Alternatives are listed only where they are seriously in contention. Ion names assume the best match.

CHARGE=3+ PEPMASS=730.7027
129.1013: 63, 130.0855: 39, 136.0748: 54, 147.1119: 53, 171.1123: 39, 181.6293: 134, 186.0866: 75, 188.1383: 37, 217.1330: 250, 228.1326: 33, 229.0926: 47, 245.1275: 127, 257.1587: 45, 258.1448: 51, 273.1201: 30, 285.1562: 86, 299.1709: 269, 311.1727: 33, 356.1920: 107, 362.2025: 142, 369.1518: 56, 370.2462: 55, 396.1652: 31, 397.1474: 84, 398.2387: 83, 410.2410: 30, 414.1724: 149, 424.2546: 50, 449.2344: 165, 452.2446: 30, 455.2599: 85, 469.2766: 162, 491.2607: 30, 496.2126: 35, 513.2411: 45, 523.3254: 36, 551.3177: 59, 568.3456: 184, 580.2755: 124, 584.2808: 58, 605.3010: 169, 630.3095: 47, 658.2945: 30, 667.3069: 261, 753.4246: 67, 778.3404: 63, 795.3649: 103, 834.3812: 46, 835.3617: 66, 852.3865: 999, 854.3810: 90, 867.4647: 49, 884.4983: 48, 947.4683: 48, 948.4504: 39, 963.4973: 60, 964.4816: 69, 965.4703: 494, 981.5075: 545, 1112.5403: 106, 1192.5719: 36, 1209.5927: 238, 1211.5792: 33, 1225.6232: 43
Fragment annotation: 129.1013 -> y1-18, 130.0855 -> y1-17, 147.1119 -> y1, 171.1123 -> b2, 186.0866 -> internal-GQ, 217.1330 -> internal-PF-28, 228.1326 -> internal-QV, 229.0926 -> internal-GGN, 245.1275 -> internal-PF, 257.1587 -> y2-18, 258.1448 -> y2-17, 273.1201 -> internal-GQS, 285.1562 -> internal-GQV, 299.1709 -> b3, 356.1920 -> internal-GQVA, 362.2025 -> y3, 370.2462 -> a4, 398.2387 -> b4, 449.2344 -> y4, 452.2446 -> b5-17, 469.2766 -> b5, 551.3177 -> b6-17, 568.3456 -> b6, 580.2755 -> y5, 605.3010 -> y11(2+), 667.3069 -> y6, 753.4246 -> b9, 778.3404 -> y7-17, 795.3649 -> y7, 834.3812 -> y8-18, 835.3617 -> y8-17, 852.3865 -> y8, 867.4647 -> b11, 947.4683 -> y9-18, 948.4504 -> y9-17, 963.4973 -> b12-18, 964.4816 -> b12-17, 965.4703 -> y9, 981.5075 -> b12, 1112.5403 -> y10, 1192.5719 -> y11-17, 1209.5927 -> y11, 1225.6232 -> b14
Candidate: IGQVAVGGAGGNPFLGQSMSSQK
ID confidence: very strong
Elemental formula: C93H152N28O31S
Precursor error: -1.7 ppm
Share of listed intensity explained: 83%
Bond coverage: 17 of 22
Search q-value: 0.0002
Order not fixed by the main ion series: I1-G2, G7-A9, S21-Q22

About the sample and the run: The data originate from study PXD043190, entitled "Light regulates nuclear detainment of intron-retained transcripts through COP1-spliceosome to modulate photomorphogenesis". The sample was sourced from Arabidopsis thaliana. Digested with trypsin. Acquired on Orbitrap Fusion with HCD.